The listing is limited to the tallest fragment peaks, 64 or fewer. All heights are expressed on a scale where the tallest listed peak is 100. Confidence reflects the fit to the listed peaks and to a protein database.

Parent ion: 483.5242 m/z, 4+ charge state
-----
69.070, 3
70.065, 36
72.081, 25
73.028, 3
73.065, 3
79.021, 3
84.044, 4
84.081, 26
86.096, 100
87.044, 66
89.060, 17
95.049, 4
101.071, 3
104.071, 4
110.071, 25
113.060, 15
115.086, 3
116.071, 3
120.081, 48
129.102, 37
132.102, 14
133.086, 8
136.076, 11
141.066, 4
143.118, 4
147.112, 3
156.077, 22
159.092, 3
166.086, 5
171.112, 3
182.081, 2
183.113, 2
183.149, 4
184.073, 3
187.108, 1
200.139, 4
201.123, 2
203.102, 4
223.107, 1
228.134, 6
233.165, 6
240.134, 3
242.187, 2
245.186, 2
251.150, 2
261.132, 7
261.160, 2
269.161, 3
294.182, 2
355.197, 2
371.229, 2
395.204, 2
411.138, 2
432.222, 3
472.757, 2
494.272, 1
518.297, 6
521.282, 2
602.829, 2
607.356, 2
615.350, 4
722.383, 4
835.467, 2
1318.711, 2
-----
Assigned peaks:
156.077 → y1 +H
269.161 → y2 +I
432.222 → y7^2+
261.160 → b2 +FL
518.297 → b4 +KE
615.350 → b5 +P
251.150 → y2-H2O
233.165 → a2
200.139 → internal LN-CO
228.134 → internal LN
242.187 → internal LK
355.197 → internal KEP
371.229 → internal LKE
70.065 → immonium P
84.044 → immonium E-H2O
84.081 → immonium K-NH3
86.096 → immonium L/I
101.071 → immonium Q
110.071 → immonium H
120.081 → immonium F
Peptide call: FLKEPILNIHDLTQIH
Probability correct: 0.90
Mods: none
Backbone bonds with an ion: 6 of 15
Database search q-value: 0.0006
Protein match: Proteasome activator complex subunit 3 (PSME3, P61289)
Taxon: Homo sapiens
Precursor neutral mass: 1930.068 Da
Order not fixed by the main ion series: F1-L2, K3-E4, I6-I9, H10-Q14

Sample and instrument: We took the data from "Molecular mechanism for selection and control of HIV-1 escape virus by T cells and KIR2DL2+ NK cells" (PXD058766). The study's record names Homo sapiens and Human immunodeficiency virus 1. Conditions of this sample: strain: CD4.221-C*12:02; material: B lymphoblastoid cells; treatment: HIV-1 NL4-3 PolV472A infection; genotype: virus Pol V472A mutant; time: 3 days post infection; extract: HLA class I peptides (W6/32 immunoprecipitation); fraction: even fraction pool. These are peptides measured without any protease digest. The measurements were made on Q Exactive HF.